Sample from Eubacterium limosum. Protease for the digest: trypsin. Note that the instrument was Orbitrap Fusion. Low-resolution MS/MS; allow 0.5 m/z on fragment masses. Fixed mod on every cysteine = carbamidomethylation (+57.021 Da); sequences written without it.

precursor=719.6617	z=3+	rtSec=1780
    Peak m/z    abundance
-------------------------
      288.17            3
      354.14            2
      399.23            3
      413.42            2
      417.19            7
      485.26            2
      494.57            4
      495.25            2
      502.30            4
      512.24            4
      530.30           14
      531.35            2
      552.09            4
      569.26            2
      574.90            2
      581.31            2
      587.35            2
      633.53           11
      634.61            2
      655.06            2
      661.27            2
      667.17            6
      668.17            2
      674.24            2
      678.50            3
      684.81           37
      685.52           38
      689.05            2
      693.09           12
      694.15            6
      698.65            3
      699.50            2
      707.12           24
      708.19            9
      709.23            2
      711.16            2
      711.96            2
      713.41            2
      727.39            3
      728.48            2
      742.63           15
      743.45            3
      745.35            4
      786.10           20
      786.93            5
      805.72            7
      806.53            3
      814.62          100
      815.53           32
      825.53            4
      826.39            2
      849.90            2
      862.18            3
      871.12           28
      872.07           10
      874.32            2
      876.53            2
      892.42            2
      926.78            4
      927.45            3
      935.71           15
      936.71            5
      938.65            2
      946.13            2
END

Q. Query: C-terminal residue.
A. Arginine (R)

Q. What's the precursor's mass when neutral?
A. In daltons, 2155.963, from (m/z − 1.00728) × 3.

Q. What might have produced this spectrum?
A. TGEEIGSAFYNYPHAVMDR
How sure: 0.99

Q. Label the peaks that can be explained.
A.
288.17  b3
399.23  b4-H2O
417.19  b4
512.24  b5-H2O
530.30  b5
531.35  b5 M+1
569.26  b6-H2O
587.35  b6
633.53  y10++
674.24  b7
707.12  y11++
727.39  b8-H2O
742.63  y12++
745.35  b8
786.10  y13++
814.62  y14++
825.53  y7
826.39  y7 M+1
871.12  y15++
892.42  b9
935.71  y16++

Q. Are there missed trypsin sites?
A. There are none.

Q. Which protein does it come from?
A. Ribulokinase (araB, A0AAC9QUT7), residues 24 to 42.

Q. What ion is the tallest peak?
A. The peak at m/z 814.62 is the ion y14++, which here means the last 14 residues (GSAFYNYPHAVMDR), charge 2+.